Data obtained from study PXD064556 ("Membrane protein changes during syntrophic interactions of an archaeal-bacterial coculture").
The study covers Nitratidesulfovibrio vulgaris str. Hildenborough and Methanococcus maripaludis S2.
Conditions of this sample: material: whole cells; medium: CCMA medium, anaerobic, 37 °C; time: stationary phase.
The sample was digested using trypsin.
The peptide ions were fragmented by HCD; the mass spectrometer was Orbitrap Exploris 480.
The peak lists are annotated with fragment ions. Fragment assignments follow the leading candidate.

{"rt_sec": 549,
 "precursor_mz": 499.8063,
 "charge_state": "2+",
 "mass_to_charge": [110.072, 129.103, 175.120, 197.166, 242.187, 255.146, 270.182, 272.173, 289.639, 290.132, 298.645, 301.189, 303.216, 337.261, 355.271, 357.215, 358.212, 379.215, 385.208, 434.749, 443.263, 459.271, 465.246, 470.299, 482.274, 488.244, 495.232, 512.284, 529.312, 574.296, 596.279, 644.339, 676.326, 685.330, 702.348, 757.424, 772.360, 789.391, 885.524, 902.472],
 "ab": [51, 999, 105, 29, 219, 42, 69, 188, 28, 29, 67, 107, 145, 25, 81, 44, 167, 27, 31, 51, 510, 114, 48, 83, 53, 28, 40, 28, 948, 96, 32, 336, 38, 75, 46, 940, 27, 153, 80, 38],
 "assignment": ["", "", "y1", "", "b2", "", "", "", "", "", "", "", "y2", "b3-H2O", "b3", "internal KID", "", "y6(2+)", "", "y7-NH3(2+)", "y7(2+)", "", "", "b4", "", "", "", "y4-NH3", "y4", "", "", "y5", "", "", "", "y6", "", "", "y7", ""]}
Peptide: IKIDPEKR
Certainty: 99%
Modifications: none; Intensity explained: 58%; Source protein: Protein DVU_0531 (DVU_0531, P33393); Residues: 326-333
Probably mixed in: KGGDHTLSQDGINR (3+, m/z 499.92): 459.271 -> y4 | 495.232 -> b5 | 574.296 -> y5 | 596.279 -> b6 | 789.391 -> y7 | 902.472 -> y8